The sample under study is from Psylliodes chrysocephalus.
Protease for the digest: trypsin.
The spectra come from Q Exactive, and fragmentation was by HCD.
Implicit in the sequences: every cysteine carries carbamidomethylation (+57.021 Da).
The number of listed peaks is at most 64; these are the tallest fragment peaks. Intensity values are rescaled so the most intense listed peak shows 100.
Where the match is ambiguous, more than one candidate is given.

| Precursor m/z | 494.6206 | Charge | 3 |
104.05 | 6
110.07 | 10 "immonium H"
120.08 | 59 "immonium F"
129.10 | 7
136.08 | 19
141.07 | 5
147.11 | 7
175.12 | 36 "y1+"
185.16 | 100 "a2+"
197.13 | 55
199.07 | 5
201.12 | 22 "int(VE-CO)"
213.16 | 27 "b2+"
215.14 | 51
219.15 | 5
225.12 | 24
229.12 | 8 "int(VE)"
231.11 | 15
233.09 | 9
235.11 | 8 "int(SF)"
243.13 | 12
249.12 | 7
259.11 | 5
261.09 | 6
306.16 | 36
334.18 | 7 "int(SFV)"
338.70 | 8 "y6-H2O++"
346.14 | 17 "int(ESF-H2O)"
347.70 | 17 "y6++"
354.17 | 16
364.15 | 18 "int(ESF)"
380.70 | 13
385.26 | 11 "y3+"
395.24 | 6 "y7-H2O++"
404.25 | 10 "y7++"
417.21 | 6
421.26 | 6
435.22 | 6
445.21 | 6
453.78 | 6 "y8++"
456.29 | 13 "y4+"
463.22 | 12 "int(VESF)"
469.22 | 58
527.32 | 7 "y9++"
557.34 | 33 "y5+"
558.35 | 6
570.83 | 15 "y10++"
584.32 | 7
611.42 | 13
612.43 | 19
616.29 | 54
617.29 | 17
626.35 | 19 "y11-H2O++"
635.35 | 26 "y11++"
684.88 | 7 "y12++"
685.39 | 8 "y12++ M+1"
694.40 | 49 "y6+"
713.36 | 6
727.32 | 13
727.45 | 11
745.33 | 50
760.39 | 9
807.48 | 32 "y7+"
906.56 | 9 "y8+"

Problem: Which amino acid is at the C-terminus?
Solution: Residue: arginine (R).

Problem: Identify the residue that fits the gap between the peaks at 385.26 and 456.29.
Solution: Difference 71.03, in line with alanine (A) (residue mass 71.04).

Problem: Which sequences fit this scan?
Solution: LVESFVIHTAPIR
Conf.: near certain

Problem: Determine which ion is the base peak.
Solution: The m/z 185.16 peak is a2+, meaning the first 2 residues (LV), charge 1+, minus CO.

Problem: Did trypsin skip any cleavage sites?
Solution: None were missed.